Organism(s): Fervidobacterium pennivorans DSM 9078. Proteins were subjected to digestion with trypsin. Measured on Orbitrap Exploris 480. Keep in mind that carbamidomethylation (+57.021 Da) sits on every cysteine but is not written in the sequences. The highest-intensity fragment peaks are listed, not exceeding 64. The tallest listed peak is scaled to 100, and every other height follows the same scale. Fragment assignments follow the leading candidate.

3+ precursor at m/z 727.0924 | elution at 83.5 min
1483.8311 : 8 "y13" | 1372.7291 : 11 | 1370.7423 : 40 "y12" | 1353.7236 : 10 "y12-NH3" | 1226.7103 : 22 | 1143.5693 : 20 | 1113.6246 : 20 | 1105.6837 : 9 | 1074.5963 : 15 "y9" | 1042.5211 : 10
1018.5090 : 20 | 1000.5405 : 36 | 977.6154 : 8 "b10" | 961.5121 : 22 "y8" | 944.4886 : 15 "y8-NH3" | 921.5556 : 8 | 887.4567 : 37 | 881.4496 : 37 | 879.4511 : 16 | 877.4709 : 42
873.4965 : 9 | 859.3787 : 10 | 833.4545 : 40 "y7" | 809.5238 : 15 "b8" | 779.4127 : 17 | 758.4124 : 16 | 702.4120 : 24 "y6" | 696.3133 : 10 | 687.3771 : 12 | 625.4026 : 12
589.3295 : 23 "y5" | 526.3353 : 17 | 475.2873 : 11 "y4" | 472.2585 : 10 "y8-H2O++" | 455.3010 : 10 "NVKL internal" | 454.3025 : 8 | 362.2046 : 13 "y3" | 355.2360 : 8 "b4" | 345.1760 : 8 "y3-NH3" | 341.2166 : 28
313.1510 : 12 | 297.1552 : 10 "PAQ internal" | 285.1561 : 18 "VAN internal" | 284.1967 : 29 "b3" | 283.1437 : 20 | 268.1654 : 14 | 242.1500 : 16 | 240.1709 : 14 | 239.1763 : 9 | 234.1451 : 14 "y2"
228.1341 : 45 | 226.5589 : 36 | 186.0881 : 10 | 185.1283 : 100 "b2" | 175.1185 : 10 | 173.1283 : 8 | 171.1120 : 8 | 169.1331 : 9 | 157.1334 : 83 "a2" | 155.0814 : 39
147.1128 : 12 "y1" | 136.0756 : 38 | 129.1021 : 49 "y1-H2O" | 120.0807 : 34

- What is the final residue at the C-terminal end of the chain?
  K (lysine).

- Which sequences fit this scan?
    ALVANVKLPAQLQMLNIQSK	very strong, 99%
Probably co-isolated: VQLLIEAAVENVR [z=2] - y1 175.1185, b2 228.1341, b3 341.2166, b4 454.3025, y6 687.3771, y7 758.4124, y8 887.4567, y9 1000.5405, y10 1113.6246, y11 1226.7103